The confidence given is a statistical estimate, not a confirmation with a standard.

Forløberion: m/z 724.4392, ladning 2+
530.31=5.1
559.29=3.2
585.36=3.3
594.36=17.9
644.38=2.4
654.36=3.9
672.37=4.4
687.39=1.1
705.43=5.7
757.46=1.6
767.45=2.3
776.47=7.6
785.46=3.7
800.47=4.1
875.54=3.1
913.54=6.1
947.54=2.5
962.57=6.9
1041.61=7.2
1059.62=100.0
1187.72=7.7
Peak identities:
1059.62	y10
594.36	y11^2+
1187.72	y11
776.47	y7
1041.61	y10-H2O
962.57	y9
705.43	y6
530.31	y10^2+
800.47	b8
585.36	y11-H2O^2+
559.29	int. PSVAGF
875.54	y8
947.54	b9
Rank 1: FLKPSVAGFLLQK
Probability correct: 0.99
Mods: none
Elemental formula: C71H114N16O16
Monoisotopic mass: 1446.8599 Da
Explained intensity: 87%
Neutral mass: 1446.864 Da
Residues the ladder does not order: F1-L2, L10-K13

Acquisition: The sample originates from Arabidopsis thaliana. Experimental condition: strain: Col-0; time: 2.5 weeks growth; medium: soil, 16 hour photoperiod. Protein digestion was performed with trypsin. MS used: Q Exactive.